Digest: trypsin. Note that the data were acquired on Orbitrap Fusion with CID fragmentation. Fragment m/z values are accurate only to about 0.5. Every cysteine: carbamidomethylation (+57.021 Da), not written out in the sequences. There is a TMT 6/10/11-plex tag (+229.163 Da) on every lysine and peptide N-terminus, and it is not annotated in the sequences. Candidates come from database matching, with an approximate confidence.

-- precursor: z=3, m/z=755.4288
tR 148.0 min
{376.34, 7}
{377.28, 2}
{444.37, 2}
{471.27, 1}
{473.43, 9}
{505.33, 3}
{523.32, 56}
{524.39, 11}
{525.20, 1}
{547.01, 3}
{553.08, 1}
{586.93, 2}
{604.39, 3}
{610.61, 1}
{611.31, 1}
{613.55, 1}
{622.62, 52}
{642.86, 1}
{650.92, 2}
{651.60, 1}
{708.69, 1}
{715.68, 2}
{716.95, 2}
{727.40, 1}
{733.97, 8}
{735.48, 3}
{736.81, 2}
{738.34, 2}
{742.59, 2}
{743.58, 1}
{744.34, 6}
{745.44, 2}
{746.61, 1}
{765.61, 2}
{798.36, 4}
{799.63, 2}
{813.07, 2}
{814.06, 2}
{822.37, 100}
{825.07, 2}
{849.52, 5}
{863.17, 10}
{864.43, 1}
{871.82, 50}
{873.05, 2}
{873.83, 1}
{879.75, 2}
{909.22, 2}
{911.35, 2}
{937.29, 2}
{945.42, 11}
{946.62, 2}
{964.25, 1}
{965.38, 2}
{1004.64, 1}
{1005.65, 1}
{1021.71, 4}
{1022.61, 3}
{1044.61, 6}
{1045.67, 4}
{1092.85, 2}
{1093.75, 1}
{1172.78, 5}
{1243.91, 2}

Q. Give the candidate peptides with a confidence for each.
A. ITPEQFVQAGDNLVFK - almost certain

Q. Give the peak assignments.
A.
mz,ion
376.34,y1+
523.32,y2+
735.48,y4+
849.52,y5+
1021.71,y7+
547.01,y8++
733.97,y11++
798.36,b5+
473.43,b6++
1044.61,b7+
1172.78,b8+
650.92,b10++
765.61,b12++
822.37,b13++
871.82,b14++
505.33,y2-H2O+
604.39,y3-H2O+
813.07,b13-H2O++
622.62,b9++ or y3+
945.42,b6+ or b15++
377.28,y1+ isotope
524.39,y2+ isotope
1022.61,y7+ isotope
1045.67,b7+ isotope